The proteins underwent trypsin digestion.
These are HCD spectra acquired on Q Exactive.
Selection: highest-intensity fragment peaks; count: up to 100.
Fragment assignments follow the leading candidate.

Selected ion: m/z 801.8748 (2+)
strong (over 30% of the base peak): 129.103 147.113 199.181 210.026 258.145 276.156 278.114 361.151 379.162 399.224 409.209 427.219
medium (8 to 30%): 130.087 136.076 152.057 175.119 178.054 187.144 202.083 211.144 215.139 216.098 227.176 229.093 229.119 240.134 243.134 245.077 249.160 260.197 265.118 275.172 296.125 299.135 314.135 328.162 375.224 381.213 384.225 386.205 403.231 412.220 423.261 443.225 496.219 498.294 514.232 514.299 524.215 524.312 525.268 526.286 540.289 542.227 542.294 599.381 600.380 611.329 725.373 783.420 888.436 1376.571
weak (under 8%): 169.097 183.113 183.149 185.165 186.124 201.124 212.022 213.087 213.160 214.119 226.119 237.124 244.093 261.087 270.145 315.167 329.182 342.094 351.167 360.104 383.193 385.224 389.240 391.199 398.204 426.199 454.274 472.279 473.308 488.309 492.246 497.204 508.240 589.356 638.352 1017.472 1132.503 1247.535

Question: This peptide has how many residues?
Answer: The peptide has 14 residues.

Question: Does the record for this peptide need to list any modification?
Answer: No, nothing to report.

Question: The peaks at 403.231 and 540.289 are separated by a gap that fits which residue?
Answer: The spacing of 137.058 matches histidine (H), whose residue mass is 137.059.

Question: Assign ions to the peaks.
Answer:
* 129.103 = y1-H2O
* 130.087 = y1-NH3
* 136.076 = Y immonium
* 147.113 = y1
* 199.181 = a2
* 201.124 = y2-NH3
* 227.176 = b2
* 258.145 = y3-NH3
* 275.172 = y3
* 342.094 = internal EDD-H2O
* 360.104 = internal EDD
* 386.205 = y4-NH3
* 403.231 = y4
* 540.289 = y5
* 611.329 = y6
* 725.373 = y7
* 888.436 = y8
* 1017.472 = y9
* 1132.503 = y10
* 1247.535 = y11
* 1376.571 = y12

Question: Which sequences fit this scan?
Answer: LIEDDEYNAHQGAK
Probability: 99%
Not ruled out: none found

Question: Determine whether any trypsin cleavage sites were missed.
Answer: Count: 0.